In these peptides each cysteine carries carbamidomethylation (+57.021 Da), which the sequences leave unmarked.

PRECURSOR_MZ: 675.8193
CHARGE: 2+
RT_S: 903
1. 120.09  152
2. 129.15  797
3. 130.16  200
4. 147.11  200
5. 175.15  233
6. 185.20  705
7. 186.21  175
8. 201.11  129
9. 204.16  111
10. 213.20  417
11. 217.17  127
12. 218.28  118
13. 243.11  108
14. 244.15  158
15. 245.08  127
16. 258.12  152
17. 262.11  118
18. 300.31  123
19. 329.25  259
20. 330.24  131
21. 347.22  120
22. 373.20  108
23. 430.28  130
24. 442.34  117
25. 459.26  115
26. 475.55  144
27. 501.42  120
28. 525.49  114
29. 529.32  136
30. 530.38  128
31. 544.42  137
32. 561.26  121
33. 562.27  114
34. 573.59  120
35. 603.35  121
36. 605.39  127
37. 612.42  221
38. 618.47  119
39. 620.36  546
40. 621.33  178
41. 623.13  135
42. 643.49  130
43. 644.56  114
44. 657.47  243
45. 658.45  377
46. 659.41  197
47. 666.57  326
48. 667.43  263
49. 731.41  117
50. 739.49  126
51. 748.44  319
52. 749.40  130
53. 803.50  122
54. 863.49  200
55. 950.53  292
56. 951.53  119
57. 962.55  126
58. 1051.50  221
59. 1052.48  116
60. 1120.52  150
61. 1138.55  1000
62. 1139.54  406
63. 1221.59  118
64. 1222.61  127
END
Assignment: IVSTSDQPCTSR
Probability correct: 99%
Calculated monoisotopic mass: 1349.6245 Da
Precursor error: -0.4 ppm
Intensity explained: 45%
Bond coverage: 8 of 11
Organism: Exaiptasia diaphana
Neutral mass: 1349.624 Da
Ion assignments:
175.15,y1
185.20,a2
213.20,b2
262.11,y2
300.31,b3
603.35,b6
620.36,y5
621.33,y5+i
666.57,parent-H2O^2
731.41,b7
748.44,y6
749.40,y6+i
863.49,y7
950.53,y8
951.53,y8+i
1051.50,y9
1052.48,y9+i
1120.52,y10-H2O
1138.55,y10
1139.54,y10+i

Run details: Sample organism: Exaiptasia diaphana. Sample conditions: material: host tissue fraction (symbionts removed). The digesting enzyme was trypsin. Instrument used: Orbitrap Fusion Lumos. Fragmentation used: HCD. MS2 resolution: low (0.5 m/z tolerance).